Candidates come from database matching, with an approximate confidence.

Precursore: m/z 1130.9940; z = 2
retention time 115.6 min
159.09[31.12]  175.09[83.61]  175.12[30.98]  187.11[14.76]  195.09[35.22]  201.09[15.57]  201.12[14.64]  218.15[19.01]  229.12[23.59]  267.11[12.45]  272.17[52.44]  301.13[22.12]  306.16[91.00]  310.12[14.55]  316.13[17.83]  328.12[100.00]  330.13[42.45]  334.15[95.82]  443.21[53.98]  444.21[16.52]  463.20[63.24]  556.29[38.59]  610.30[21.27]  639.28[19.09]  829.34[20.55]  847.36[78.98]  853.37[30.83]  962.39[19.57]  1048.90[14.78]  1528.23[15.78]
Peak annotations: {"328.12": "y3", "847.36": "y8", "962.39": "y9", "334.15": "b2", "463.20": "b3", "310.12": "y3-H2O", "829.34": "y8-H2O", "306.16": "a2", "187.11": "int(VS)", "195.09": "int(HG)", "201.12": "int(EV-CO)", "229.12": "int(EV)", "267.11": "int(EH)", "301.13": "int(YH)", "316.13": "int(WE)", "159.09": "W immonium"}
Hits:
* FWEVVSDEHGIDPTGTYHGD, 90%
Chemical formula: C101H137N25O35 | Monoisotopic mass: 2259.9709 Da | Error: +1.1 ppm | Explained intensity: 59% | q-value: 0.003 | Source protein: Tubulin beta-1/beta-2 chain (TUBB1, P04690) | Residues: 20-39 | Species: Chlamydomonas reinhardtii | Peptide ends: one end was not made by the enzyme

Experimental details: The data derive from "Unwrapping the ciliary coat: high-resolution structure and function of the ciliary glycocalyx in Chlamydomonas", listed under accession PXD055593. The sample was prepared from Chlamydomonas reinhardtii. The sample: strain: M32; genotype: wild type; material: isolated cilia. The digesting enzyme was trypsin. The peptide ions were fragmented by HCD; the mass spectrometer was Q Exactive HF.